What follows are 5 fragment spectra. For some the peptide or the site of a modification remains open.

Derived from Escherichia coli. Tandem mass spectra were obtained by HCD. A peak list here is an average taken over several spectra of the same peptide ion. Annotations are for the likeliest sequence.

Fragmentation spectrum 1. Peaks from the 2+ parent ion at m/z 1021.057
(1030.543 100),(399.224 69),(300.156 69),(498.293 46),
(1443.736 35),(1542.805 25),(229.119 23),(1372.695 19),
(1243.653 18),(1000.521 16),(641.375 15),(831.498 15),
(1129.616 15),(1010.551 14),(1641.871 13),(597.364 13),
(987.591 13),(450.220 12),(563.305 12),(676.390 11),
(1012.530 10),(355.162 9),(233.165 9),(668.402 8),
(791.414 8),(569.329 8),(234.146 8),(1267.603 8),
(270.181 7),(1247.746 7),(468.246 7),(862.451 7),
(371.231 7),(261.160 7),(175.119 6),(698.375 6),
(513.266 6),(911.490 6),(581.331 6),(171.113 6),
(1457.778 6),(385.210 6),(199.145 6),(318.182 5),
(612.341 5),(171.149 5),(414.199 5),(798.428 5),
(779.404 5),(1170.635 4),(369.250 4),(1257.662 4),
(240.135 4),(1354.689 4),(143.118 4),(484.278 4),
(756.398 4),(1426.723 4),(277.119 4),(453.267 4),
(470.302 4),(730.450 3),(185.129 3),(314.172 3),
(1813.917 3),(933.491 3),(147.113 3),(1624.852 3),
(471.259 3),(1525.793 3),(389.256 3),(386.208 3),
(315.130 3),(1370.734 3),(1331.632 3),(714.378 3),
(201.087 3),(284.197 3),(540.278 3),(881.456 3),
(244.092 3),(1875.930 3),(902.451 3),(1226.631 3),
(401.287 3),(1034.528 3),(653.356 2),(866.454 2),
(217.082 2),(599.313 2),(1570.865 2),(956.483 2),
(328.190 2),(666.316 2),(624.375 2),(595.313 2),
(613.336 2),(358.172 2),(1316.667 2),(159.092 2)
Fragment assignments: 175.12 y1 +R | 641.38 y7 | 756.40 y8 +N(deam) | 1000.52 y10 +PF | 1170.64 y12 +GI | 1257.66 y13 +S | 1370.73 y14 +L | 1570.87 y16 +LS | 1641.87 y17 +A | 171.11 b2 +IG | 471.26 b6 | 1457.78 b16 | 1624.85 y17-NH3 | 653.36 b8-H2O | 143.12 a2 | 1012.53 precursor-NH3^2+
Call: IGASAALSLSGIPFN(deam)GPIGAAR, probability 0.99
From protein: Polyribonucleotide nucleotidyltransferase (pnp, P05055)
Protein positions: 132-153
Taxon: Escherichia coli

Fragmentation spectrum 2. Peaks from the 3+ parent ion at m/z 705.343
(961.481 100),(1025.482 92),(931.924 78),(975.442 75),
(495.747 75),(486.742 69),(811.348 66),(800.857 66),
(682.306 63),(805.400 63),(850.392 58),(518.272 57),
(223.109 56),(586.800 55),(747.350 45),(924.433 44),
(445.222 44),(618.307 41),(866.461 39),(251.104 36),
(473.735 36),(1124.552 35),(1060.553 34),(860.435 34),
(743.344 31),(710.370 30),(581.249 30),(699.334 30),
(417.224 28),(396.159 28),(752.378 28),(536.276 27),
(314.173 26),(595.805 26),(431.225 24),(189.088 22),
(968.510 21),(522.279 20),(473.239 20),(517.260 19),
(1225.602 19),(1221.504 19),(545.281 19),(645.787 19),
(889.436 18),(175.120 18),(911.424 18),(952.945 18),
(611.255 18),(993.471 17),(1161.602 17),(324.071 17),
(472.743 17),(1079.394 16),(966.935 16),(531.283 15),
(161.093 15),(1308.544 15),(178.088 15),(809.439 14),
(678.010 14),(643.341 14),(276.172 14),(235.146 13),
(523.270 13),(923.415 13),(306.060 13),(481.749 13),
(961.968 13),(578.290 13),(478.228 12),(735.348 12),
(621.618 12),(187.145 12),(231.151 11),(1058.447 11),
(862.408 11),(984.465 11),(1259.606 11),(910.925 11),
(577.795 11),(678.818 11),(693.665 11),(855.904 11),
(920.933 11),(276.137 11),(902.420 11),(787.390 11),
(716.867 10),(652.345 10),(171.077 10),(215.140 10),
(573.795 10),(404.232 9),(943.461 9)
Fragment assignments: 175.12 y1 +R | 682.31 y6 | 811.35 y7 +E | 924.43 y8 +L | 1025.48 y9 +T | 1124.55 y10 +V | 1225.60 y11 +T | 855.90 y15^2+ | 993.47 y17^2+ +FQ | 276.17 b2 +KF | 404.23 b3 +Q | 752.38 b6 +YGQ | 889.44 b7 +H | 445.22 b7^2+ | 495.75 b8^2+ +T | 545.28 b9^2+ +V | 595.81 b10^2+ +T | 652.35 b11^2+ +L | 716.87 b12^2+ +E | 517.26 y5-CH4SO | 618.31 y6-CH4SO | 747.35 y7-CH4SO | 860.44 y8-CH4SO | 961.48 y9-CH4SO | 1060.55 y10-CH4SO | 1161.60 y11-CH4SO | 910.93 y16-H2O^2+ | 911.42 y16-NH3^2+ | 984.47 y17-H2O^2+ | 735.35 b6-NH3 | 486.74 b8-H2O^2+ | 536.28 b9-H2O^2+ | 586.80 b10-H2O^2+ | 643.34 b11-H2O^2+ | 787.39 b14-NH3^2+ | 187.15 TL-CO internal | 215.14 TL internal | 276.14 FQ internal
Call: KFQYGQHTVTLETGMM(ox)AR, probability 0.60; else KFQYGQHTVTLETGM(ox)MAR, probability 0.40
The doubt is over which residue is modified.
From protein: Polyribonucleotide nucleotidyltransferase (pnp, P05055)
Protein positions: 8-25
Taxon: Escherichia coli

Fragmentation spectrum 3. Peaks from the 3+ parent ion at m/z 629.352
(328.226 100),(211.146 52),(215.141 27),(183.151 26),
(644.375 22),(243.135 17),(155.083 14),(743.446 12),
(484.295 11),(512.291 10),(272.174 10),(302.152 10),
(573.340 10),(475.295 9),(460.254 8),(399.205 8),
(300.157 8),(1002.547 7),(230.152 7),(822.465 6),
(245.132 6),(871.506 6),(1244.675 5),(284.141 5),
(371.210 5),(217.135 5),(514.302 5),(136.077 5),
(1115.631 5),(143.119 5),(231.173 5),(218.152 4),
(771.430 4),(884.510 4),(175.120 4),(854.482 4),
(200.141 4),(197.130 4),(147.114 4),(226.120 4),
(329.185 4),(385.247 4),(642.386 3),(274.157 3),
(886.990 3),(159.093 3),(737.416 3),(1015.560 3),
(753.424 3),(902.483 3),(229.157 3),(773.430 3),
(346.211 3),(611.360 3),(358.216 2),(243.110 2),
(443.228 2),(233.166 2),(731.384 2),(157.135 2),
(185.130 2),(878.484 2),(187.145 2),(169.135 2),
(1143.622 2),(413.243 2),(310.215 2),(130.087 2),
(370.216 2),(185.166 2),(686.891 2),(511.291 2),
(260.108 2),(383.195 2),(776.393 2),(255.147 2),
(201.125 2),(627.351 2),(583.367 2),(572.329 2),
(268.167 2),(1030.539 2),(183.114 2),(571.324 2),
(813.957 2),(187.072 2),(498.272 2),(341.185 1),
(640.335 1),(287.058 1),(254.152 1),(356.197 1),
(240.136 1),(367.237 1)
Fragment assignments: 147.11 y1 +K | 218.15 y2 +A | 346.21 y3 +Q | 460.25 y4 +N | 573.34 y5 +L | 644.38 y6 +A | 743.45 y7 +V | 871.51 y8 +Q | 1002.55 y9 +M | 1115.63 y10 +I | 1244.68 y11 +E | 686.89 y12^2+ +K | 737.42 y13^2+ +T | 822.47 y15^2+ +GI | 886.99 y16^2+ +E | 243.14 b2 +IE | 300.16 b3 +G | 413.24 b4 +I | 642.39 b6 +TK | 771.43 b7 +E | 884.51 b8 +I | 1015.56 b9 +M | 1143.62 b10 +Q | 130.09 y1-NH3 | 200.14 y2-H2O | 201.13 y2-NH3 | 329.19 y3-NH3 | 443.23 y4-NH3 | 627.35 y6-NH3 | 854.48 y8-NH3 | 813.96 y15-NH3^2+ | 878.48 y16-NH3^2+ | 753.42 b7-H2O | 215.14 a2 | 385.25 a4 | 356.20 LNQ internal
Call: IEGITKEIMQVALNQAK, probability 0.99
From protein: Polyribonucleotide nucleotidyltransferase (pnp, P05055)
Protein positions: 511-527
Taxon: Escherichia coli

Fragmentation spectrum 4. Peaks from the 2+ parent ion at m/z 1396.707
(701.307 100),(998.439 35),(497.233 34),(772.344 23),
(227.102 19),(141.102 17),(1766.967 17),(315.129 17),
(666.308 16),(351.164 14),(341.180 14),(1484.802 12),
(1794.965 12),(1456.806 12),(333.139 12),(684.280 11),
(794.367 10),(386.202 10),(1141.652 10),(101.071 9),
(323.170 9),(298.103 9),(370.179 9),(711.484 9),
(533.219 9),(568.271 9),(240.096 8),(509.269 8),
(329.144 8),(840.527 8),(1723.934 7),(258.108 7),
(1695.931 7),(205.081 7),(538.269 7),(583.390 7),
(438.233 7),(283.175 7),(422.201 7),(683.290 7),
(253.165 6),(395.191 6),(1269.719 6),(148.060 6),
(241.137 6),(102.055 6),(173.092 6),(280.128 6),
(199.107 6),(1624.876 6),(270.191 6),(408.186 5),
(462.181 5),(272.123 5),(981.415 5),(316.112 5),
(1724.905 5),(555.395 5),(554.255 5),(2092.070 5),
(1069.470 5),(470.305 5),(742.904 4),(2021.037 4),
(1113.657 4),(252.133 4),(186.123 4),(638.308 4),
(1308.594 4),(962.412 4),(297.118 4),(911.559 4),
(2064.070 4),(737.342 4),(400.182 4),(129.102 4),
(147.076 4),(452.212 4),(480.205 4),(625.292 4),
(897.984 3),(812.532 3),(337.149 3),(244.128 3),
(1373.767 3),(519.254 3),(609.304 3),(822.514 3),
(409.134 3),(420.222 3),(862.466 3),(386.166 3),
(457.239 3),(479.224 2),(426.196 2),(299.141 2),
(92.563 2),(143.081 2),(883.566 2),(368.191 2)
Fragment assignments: 148.06 y1 +E | 205.08 y2 +G | 333.14 y3 +Q | 462.18 y4 +E | 533.22 y5 +A | 701.31 y7 +PA | 772.34 y8 +A | 998.44 y10 +PE | 1069.47 y11 +A | 1308.59 y14 +PAA | 270.19 b2 +IR | 470.31 b4 +LS | 583.39 b5 +I | 711.48 b6 +K | 840.53 b7 +E | 911.56 b8 +A | 1141.65 b10 +TE | 1269.72 b11 +Q | 1484.80 b13 +SQ | 742.90 b13^2+ | 1723.93 b16 +PAA | 862.47 b16^2+ | 1794.97 b17 +A | 897.98 b17^2+ | 315.13 y3-H2O | 316.11 y3-NH3 | 683.29 y7-H2O | 684.28 y7-NH3 | 981.42 y10-NH3 | 253.17 b2-NH3 | 822.51 b7-H2O | 555.40 a5 | 812.53 a7 | 883.57 a8 | 1113.66 a10 | 1456.81 a13 | 1695.93 a16 | 1766.97 a17 | 143.08 AA internal | 173.09 AT internal | 199.11 PE-CO internal | 227.10 PE internal | 240.10 EQ-H2O internal | 258.11 EQ internal | 272.12 AAE internal | 329.14 AEQ internal | 368.19 QPAA internal | 386.17 AEQG internal | 395.19 PEAP internal | 400.18 AAEQ internal | 497.23 PAAEQ internal | 554.26 PAAEQG internal | 101.07 imm Q | 102.06 imm E
Call: IRLSIKEATEQSQPAAAPEAPAAEQGE, probability 0.99
From protein: Polyribonucleotide nucleotidyltransferase (pnp, P05055)
Protein positions: 685-711
Taxon: Escherichia coli

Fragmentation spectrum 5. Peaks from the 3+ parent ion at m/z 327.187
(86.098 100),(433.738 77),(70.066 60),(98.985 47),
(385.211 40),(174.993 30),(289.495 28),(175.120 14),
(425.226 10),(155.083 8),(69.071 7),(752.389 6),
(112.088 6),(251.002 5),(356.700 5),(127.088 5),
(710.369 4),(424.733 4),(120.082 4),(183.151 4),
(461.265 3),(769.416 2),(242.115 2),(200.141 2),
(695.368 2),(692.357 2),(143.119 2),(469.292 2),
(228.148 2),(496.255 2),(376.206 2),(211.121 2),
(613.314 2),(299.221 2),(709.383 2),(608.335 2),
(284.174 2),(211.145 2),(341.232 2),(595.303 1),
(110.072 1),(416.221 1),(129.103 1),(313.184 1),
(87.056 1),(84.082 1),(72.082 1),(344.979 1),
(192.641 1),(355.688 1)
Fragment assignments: 175.12 y1 +R | 313.18 y4^2+ +FFR | 356.70 y5^2+ +S | 769.42 y6 +G | 385.21 y6^2+ | 433.74 y7^2+ +P | 289.50 y7^3+ | 211.15 b2 +IP | 461.27 y3-NH3 | 608.34 y4-NH3 | 695.37 y5-NH3 | 752.39 y6-NH3 | 376.21 y6-H2O^2+ | 424.73 y7-H2O^2+ | 425.23 y7-NH3^2+ | 183.15 a2 | 127.09 PG-CO internal | 155.08 PG internal | 242.12 PGS internal | 692.36 PGSFFR internal | 70.07 imm P | 86.10 imm L/I | 112.09 imm R-NH3 | 120.08 imm F
Call: IPGSFFRR, probability 0.99
From protein: Polyribonucleotide nucleotidyltransferase (pnp, P05055)
Protein positions: 73-80
Taxon: Escherichia coli